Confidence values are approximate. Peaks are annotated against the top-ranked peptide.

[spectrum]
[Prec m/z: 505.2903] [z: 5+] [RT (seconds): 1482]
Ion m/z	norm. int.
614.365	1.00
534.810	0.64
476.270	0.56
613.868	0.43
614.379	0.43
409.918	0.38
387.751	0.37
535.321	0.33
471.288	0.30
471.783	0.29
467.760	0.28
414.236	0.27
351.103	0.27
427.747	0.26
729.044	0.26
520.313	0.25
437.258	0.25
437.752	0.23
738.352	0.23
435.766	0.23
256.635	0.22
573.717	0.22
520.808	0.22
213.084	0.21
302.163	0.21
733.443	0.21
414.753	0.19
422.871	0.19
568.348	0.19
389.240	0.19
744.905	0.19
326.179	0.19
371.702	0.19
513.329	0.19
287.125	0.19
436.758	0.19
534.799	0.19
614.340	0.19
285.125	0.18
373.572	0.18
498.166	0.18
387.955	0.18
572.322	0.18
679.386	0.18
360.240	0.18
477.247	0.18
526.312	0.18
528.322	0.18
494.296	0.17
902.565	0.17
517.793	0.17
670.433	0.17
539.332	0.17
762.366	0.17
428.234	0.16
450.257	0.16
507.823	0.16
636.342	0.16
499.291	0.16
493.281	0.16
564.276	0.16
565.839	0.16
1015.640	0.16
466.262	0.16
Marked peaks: y9^2+ = 507.82; y11^2+ +PD = 613.87; y12^2+ +M = 679.39; b8^2+ = 436.76; b10^2+ +PV = 534.81; b8-H2O^2+ = 427.75; b8-NH3^2+ = 428.23; b9-H2O^2+ = 476.27
Proposed peptide: SKSRLQTAPVPMPDLKNVRSKIG (60%)
Neutral mass: 2521.415 Da

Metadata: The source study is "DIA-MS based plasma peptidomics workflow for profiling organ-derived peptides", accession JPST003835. The material is from Mus musculus. The sample: material: kidney; extract: endogenous peptide extract. Peptides analyzed as is, no protease digest. Instrument of acquisition: timsTOF HT.